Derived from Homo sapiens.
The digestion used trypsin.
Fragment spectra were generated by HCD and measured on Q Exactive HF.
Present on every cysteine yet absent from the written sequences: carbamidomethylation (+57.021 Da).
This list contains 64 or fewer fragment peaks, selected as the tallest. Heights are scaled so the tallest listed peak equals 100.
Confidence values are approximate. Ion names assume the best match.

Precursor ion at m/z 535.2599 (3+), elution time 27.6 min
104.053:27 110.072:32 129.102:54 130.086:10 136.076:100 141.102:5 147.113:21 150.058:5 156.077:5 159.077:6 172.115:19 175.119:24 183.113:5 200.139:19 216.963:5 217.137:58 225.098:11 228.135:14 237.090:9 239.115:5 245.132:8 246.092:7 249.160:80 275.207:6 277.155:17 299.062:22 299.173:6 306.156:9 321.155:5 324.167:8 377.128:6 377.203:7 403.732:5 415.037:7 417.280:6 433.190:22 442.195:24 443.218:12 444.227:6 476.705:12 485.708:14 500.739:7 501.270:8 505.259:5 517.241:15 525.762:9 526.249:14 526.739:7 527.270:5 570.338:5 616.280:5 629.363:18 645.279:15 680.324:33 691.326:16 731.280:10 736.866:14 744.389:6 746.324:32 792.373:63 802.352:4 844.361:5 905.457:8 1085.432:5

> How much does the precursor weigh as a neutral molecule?
1602.758 Da. Working: subtract the proton mass 1.00728 from the m/z, then multiply by 3.

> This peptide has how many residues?
Residue count: 15.

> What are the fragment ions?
{"y1 +K": 147.11, "y2 +K": 275.21, "y4 +AA": 417.28, "y6 +PD": 629.36, "y7 +D": 744.39, "y9++ +EK": 501.27, "y13++": 680.32, "y14++ +L": 736.87, "b2 +ML": 245.13, "y1-H2O": 129.10, "y1-NH3": 130.09, "a2": 217.14, "internal LGG": 228.14, "imm M": 104.05}

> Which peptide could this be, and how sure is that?
MLGGDEEKDPDAAKK
Probability: 99%
Lower-ranked matches: -
Looks chimeric with: YLTGEQTEK, 2+, precursor 534.76. Ions: b2 277.16, y3 377.20, y4 505.26, y6 691.33, y7 792.37, y8 905.46